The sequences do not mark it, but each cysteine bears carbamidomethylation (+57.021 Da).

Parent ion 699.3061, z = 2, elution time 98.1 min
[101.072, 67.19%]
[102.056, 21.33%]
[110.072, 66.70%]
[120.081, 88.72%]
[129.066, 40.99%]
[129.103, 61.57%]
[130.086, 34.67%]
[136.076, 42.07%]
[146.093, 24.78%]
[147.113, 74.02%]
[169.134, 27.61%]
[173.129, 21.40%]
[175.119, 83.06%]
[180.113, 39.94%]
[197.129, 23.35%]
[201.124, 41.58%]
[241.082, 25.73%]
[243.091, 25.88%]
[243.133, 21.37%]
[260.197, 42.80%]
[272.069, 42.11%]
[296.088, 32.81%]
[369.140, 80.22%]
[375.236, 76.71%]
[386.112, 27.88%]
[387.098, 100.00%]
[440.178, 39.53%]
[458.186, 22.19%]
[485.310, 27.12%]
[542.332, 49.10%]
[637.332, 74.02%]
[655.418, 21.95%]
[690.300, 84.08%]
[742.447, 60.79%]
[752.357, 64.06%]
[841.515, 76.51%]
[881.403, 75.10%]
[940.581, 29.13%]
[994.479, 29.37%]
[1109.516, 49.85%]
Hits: {"QCDLEDFDSIR": "99%"}
Precursor mass error: +3.4 ppm | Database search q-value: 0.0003 | Order not shown by the fragments: Q1-C2, F7-D8, S9-I10
Identified fragments:
[101.072, 67.19%] (a1)
[102.056, 21.33%] (imm(E))
[110.072, 66.70%] (?)
[120.081, 88.72%] (imm(F))
[129.066, 40.99%] (?)
[129.103, 61.57%] (?)
[130.086, 34.67%] (?)
[136.076, 42.07%] (?)
[146.093, 24.78%] (?)
[147.113, 74.02%] (?)
[169.134, 27.61%] (?)
[173.129, 21.40%] (int(SI-CO))
[175.119, 83.06%] (y1)
[180.113, 39.94%] (?)
[197.129, 23.35%] (?)
[201.124, 41.58%] (int(SI))
[241.082, 25.73%] (?)
[243.091, 25.88%] (?)
[243.133, 21.37%] (int(LE))
[260.197, 42.80%] (?)
[272.069, 42.11%] (b2-NH3)
[296.088, 32.81%] (?)
[369.140, 80.22%] (?)
[375.236, 76.71%] (y3)
[386.112, 27.88%] (b3-H2O)
[387.098, 100.00%] (b3-NH3)
[440.178, 39.53%] (?)
[458.186, 22.19%] (?)
[485.310, 27.12%] (?)
[542.332, 49.10%] (?)
[637.332, 74.02%] (y5)
[655.418, 21.95%] (?)
[690.300, 84.08%] (precursor-H2O++)
[742.447, 60.79%] (?)
[752.357, 64.06%] (y6)
[841.515, 76.51%] (?)
[881.403, 75.10%] (y7)
[940.581, 29.13%] (?)
[994.479, 29.37%] (y8)
[1109.516, 49.85%] (y9)

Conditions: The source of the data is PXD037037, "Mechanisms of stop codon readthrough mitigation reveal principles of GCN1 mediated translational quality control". Species listed for the study: Caenorhabditis elegans and Homo sapiens. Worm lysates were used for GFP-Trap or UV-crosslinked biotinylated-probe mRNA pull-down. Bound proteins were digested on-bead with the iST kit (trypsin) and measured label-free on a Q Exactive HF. Digested with trypsin. For these measurements the instrument was Q Exactive HF and fragmentation was done by HCD.